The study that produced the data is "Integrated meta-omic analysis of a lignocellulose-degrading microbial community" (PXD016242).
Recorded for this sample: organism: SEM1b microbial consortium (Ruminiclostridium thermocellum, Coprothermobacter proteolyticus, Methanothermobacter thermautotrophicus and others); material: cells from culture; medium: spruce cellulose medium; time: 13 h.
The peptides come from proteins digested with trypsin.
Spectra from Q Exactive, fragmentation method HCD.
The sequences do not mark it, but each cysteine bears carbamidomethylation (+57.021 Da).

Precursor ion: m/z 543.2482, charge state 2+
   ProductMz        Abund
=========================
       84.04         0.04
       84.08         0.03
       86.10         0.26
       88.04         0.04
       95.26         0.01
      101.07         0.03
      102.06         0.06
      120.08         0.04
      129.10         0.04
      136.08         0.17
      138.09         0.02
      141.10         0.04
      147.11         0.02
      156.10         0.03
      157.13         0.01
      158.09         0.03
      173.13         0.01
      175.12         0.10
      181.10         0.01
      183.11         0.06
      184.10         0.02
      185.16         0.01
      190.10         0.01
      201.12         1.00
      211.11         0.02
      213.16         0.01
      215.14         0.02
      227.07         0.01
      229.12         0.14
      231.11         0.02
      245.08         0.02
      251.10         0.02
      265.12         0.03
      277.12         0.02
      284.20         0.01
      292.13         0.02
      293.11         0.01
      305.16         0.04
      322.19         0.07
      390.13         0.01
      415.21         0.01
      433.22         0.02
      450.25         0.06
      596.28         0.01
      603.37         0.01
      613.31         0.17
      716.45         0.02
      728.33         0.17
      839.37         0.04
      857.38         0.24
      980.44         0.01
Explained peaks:
201.12  a2+
86.10  imm(L/I)
857.38  y6+
613.31  y4+
728.33  y5+
136.08  imm(Y)
229.12  b2+
175.12  y1+
322.19  y2+
450.25  y3+
102.06  imm(E)
839.37  y6-H2O+
88.04  a1+
84.04  imm(E-H2O)
120.08  imm(F)
305.16  y2-NH3+
158.09  y1-NH3+
101.07  imm(Q)
433.22  y3-NH3+
292.13  int. YQ
245.08  int. ED
211.11  b2-H2O+
227.07  int. ED-H2O
596.28  y4-NH3+
Possible identities:
  DLEDYQFR - 99%
Mass error: -0.6 ppm
Intensity explained: 84%
Backbone bonds with an ion: 6 of 7
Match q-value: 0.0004
Protein match: Phenylacetate--CoA ligase (Cthe_2792, A3DJ62)
Taxon: Acetivibrio thermocellus
Measured neutral mass: 1084.482 Da